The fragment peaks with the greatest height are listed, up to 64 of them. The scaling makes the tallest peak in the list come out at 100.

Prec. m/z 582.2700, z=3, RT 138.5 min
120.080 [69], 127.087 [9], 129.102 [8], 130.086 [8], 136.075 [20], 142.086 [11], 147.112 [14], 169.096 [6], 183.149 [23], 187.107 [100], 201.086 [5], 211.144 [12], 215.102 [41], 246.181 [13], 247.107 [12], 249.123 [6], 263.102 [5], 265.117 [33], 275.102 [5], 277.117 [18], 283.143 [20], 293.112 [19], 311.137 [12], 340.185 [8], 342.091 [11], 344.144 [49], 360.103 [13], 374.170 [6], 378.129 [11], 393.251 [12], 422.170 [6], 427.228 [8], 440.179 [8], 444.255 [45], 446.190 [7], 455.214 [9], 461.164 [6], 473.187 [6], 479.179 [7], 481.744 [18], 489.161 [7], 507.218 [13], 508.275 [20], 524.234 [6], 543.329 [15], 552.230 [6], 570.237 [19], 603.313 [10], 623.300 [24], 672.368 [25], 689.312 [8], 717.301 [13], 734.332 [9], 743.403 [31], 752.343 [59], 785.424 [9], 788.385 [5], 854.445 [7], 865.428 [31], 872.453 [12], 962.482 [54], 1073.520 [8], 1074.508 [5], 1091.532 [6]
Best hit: DVEYFEPLEDDFVK [almost certain]
Calculated mass: 1743.7879 Da; Mass error: +0.1 ppm; Explained intensity: 74%; Cleavages seen: 11 of 13; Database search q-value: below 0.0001; Neutral mass: 1743.788 Da
Ions assigned:
120.080 [69] imm F, 127.087 [9] n/a, 129.102 [8] y1-H2O, 130.086 [8] y1-NH3, 136.075 [20] imm Y, 142.086 [11] n/a, 147.112 [14] y1, 169.096 [6] n/a, 183.149 [23] int. PL-CO, 187.107 [100] a2, 201.086 [5] n/a, 211.144 [12] int. PL, 215.102 [41] b2, 246.181 [13] y2, 247.107 [12] n/a, 249.123 [6] int. FE-CO, 263.102 [5] int. DF, 265.117 [33] int. EY-CO, 275.102 [5] int. EY-H2O, 277.117 [18] int. FE, 283.143 [20] int. YF-CO, 293.112 [19] int. EY, 311.137 [12] int. YF, 340.185 [8] int. EPL, 342.091 [11] int. EDD-H2O, 344.144 [49] b3, 360.103 [13] int. EDD, 374.170 [6] int. FEP, 378.129 [11] int. DDF, 393.251 [12] y3, 422.170 [6] int. EYF-H2O, 427.228 [8] n/a, 440.179 [8] int. EYF, 444.255 [45] n/a, 446.190 [7] n/a, 455.214 [9] int. PLED, 461.164 [6] n/a, 473.187 [6] int. LEDD, 479.179 [7] n/a, 481.744 [18] y8^2, 489.161 [7] n/a, 507.218 [13] n/a, 508.275 [20] y4, 524.234 [6] n/a, 543.329 [15] n/a, 552.230 [6] n/a, 570.237 [19] int. PLEDD, 603.313 [10] n/a, 623.300 [24] y5, 672.368 [25] n/a, 689.312 [8] n/a, 717.301 [13] n/a, 734.332 [9] y6-H2O, 743.403 [31] n/a, 752.343 [59] y6, 785.424 [9] n/a, 788.385 [5] n/a, 854.445 [7] n/a, 865.428 [31] y7, 872.453 [12] n/a, 962.482 [54] y8, 1073.520 [8] y9-H2O, 1074.508 [5] n/a, 1091.532 [6] y9
Probably mixed in: TPIGSFLSSLAEVPATR [z=3] - y4 444.26, b6 603.31, y6 672.37, y7 743.40

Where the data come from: The biological material was derived from Mytilus edulis. Sample details: material: digestive gland mitochondria; extract: phosphoprotein enrichment; treatment: hypoxia-reoxygenation (10 min anoxia, 15 min reoxygenation). Peptides were generated by digestion with trypsin. Instrument used: Q Exactive.